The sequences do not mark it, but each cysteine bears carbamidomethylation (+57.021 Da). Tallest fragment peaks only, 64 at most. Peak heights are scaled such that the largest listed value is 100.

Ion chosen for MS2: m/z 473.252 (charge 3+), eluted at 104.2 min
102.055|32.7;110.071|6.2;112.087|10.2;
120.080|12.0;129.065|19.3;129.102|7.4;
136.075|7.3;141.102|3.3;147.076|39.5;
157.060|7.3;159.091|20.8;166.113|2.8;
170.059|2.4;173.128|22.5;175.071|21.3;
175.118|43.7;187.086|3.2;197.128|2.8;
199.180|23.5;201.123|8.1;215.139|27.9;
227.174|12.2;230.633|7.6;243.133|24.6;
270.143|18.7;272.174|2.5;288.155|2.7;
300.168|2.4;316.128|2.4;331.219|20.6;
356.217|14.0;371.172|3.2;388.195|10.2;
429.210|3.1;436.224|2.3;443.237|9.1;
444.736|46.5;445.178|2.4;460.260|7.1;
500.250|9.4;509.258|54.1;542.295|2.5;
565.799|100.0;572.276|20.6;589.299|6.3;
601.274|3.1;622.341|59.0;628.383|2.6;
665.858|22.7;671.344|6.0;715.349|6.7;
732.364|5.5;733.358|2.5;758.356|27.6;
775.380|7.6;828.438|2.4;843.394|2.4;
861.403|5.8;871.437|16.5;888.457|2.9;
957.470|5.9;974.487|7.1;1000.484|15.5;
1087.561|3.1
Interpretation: SSLLELWEERR
ID confidence: firm, 99%
Other candidates: nothing close
PTMs: none
Formula: C62H100N18O20
Calculated monoisotopic mass: 1416.7361 Da
Intensity explained: 87%
Backbone bonds with an ion: 10 of 10
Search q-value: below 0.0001
Source protein: SPTA (MEDL_68691, A0A8S3VPY6)
Protein positions: 484-494
Measured neutral mass: 1416.734 Da
Residues the ladder does not order: none
Fragment annotation: y8 2+ (565.80), y9 2+ (622.34), y7 2+ (509.26), y6 2+ (444.74), y1 (175.12), a2 (147.08), E immonium (102.06), internal LE-CO (215.14), y5-NH3 (758.36), internal LE (243.13), internal LL-CO (199.18), y10 2+ (665.86), internal SL-CO (173.13), b2 (175.07), W immonium (159.09), y2 (331.22), y4-NH3 (572.28), b3-H2O (270.14), y6-NH3 (871.44), y7-NH3 (1000.48), internal LLE (356.22), internal LL (227.17), R-NH3 immonium (112.09), y5 2+ (388.20), y7-H2O 2+ (500.25), y3-NH3 (443.24), internal SL (201.12), y5 (775.38), y3 2+ (230.63), b2-H2O (157.06), y3 (460.26), y4 (589.30), internal ELW (429.21), internal WEER (601.27), y6 (888.46), y2 2+ (166.11), b3 (288.16), internal LELW (542.30), internal LW-CO (272.17), internal WE (316.13), internal LW (300.17), y6-NH3 2+ (436.22)

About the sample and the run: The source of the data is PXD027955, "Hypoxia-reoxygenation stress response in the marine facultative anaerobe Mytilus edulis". Source species: Mytilus edulis. Sample conditions: material: digestive gland mitochondria; extract: phosphoprotein enrichment; treatment: hypoxia-reoxygenation (10 min anoxia, 15 min reoxygenation). The proteins had been digested by trypsin. Mass spectrometer: Q Exactive.